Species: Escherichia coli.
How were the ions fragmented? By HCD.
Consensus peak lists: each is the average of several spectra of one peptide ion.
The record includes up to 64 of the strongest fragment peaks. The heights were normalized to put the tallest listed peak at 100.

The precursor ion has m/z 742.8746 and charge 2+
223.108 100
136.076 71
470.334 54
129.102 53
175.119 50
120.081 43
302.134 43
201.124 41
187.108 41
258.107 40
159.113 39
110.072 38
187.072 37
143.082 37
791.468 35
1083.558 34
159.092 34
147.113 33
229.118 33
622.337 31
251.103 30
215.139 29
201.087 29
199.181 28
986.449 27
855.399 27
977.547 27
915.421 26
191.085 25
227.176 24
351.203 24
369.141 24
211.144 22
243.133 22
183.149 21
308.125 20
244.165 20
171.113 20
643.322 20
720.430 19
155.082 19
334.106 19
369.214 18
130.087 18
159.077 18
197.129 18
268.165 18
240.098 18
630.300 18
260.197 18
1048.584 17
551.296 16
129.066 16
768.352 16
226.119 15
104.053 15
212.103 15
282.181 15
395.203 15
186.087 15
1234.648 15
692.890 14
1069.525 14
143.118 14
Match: SYGEAWASYPILK
How sure: secure
Other possibilities: none
Mods: none
Share of listed intensity explained: 34%
Backbone bonds with an ion: 9 of 12
Order not fixed by the main ion series: S1-Y2, S8-Y9, P10-I11
Peak labels:
223.108 100 = a2
136.076 71 = imm. Y
470.334 54 = y4
129.102 53 = y1-H2O
175.119 50 = ?
120.081 43 = ?
302.134 43 = ?
201.124 41 = ?
187.108 41 = ?
258.107 40 = int(GEA)
159.113 39 = ?
110.072 38 = ?
187.072 37 = ?
143.082 37 = ?
791.468 35 = y7
1083.558 34 = ?
159.092 34 = imm. W
147.113 33 = y1
229.118 33 = ?
622.337 31 = ?
251.103 30 = b2
215.139 29 = ?
201.087 29 = ?
199.181 28 = ?
986.449 27 = ?
855.399 27 = ?
977.547 27 = y8
915.421 26 = ?
191.085 25 = ?
227.176 24 = ?
351.203 24 = ?
369.141 24 = ?
211.144 22 = ?
243.133 22 = ?
183.149 21 = ?
308.125 20 = b3
244.165 20 = ?
171.113 20 = ?
643.322 20 = ?
720.430 19 = y6
155.082 19 = ?
334.106 19 = ?
369.214 18 = ?
130.087 18 = y1-NH3
159.077 18 = ?
197.129 18 = ?
268.165 18 = ?
240.098 18 = int(GEA-H2O)
630.300 18 = ?
260.197 18 = y2
1048.584 17 = y9
551.296 16 = ?
129.066 16 = ?
768.352 16 = ?
226.119 15 = ?
104.053 15 = ?
212.103 15 = ?
282.181 15 = ?
395.203 15 = ?
186.087 15 = ?
1234.648 15 = y11
692.890 14 = ?
1069.525 14 = ?
143.118 14 = ?